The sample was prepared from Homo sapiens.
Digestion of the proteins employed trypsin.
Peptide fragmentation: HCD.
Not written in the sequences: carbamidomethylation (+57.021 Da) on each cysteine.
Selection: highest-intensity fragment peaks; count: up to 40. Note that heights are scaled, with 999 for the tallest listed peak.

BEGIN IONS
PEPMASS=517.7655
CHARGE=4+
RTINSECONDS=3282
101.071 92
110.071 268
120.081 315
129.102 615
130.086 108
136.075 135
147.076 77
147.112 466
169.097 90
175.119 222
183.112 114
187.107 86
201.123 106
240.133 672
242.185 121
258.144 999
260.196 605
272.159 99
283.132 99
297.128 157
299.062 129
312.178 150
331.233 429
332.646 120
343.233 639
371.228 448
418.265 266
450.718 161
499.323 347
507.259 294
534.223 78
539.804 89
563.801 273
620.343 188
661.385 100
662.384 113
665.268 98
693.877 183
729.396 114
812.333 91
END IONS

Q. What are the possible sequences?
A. {"QVMDHAFLLLSSEREHR": 0.99}

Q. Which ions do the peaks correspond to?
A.
175.119	y1 +R
312.178	y2 +H
450.718	y7^2
507.259	y8^2 +L
563.801	y9^2 +L
620.343	y10^2 +L
693.877	y11^2 +F
729.396	y12^2 +A
297.128	b5-H2O^2
665.268	b6-NH3
332.646	b6-H2O^2
812.333	b7-NH3
101.071	a1
110.071	imm H
120.081	imm F

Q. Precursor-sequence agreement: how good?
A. The computed m/z is 517.7653; the error is therefore +0.4 ppm.